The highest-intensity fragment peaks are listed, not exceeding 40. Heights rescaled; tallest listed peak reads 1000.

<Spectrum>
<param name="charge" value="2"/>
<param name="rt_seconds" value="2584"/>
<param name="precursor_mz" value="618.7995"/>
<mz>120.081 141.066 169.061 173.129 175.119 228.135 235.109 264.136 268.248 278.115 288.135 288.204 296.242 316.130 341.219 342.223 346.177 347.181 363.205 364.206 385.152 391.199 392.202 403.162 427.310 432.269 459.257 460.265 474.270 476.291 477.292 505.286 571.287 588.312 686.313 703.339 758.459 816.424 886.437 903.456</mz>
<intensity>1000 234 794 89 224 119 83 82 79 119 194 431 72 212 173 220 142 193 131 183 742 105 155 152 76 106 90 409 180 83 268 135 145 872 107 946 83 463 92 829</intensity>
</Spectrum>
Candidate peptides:
1. (+42.01)-SGFSLDNGELR (confidence 99%)
Modifications: acetylation on the N-terminus
Elemental formula: C52H81N15O20
Mass error: +5.0 ppm
Matched intensity: 60%
Bonds covered: 7 of 10
Residues the ladder does not order: S1-F3, G8-E9
Assignments: {"imm F": 120.081, "y6+": 703.339, "y5+": 588.312, "y8+": 903.456, "b2-H2O+": 169.061, "y7+": 816.424, "y2+": 288.204, "y1+": 175.119, "b3-H2O+": 316.130, "y4+": 474.270, "b4-H2O+": 403.162, "y5-NH3+": 571.287, "y6-NH3+": 686.313, "y8-NH3+": 886.437, "int FS": 235.109}

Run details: Organism(s): Homo sapiens. For digestion, trypsin was used. Spectra were acquired by HCD fragmentation.